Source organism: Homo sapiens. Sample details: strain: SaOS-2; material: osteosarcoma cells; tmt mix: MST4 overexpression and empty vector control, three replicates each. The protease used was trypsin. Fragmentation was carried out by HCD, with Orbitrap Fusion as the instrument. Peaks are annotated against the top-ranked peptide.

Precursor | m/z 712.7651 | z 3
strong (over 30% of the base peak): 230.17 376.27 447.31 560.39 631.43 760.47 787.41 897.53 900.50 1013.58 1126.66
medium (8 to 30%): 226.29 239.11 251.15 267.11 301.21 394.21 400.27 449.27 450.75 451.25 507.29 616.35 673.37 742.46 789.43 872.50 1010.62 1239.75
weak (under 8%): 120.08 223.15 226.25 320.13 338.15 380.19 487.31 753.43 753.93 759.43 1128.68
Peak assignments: 376.27 (y1), 447.31 (y2), 560.39 (y3), 631.43 (y4), 760.47 (y5), 897.53 (y6), 449.27 (y6++), 1010.62 (y7), 301.21 (b1), 400.27 (b2), 487.31 (b3), 616.35 (b4), 673.37 (b5), 787.41 (b6), 900.50 (b7), 1013.58 (b8), 1126.66 (b9), 1239.75 (b10), 753.43 (b12++), 742.46 (y5-H2O), 872.50 (a7), 223.15 (internal LH-CO), 239.11 (internal HE-CO), 251.15 (internal LH), 267.11 (internal HE), 320.13 (internal HEA-H2O), 338.15 (internal HEA), 380.19 (internal LHE), 230.17 (intact tag), 753.93 (b12++ 13C)
Likeliest peptide: (tmt)-AVSEGNLLLLHEALAK(tmt)
Estimated confidence: 99%
PTMs: a TMT 6/10/11-plex tag on the N-terminus and a TMT 6/10/11-plex tag on K16
Chemical formula: C91[13C]8H168N22[15N]2O27
Calculated mass: 2135.2720 Da
Matched intensity: 88%
Source protein: PCI domain-containing protein 2 (PCID2, Q5JVF3)
Protein positions: 285-300
Protein's organism: Homo sapiens
Residues the ladder does not order: none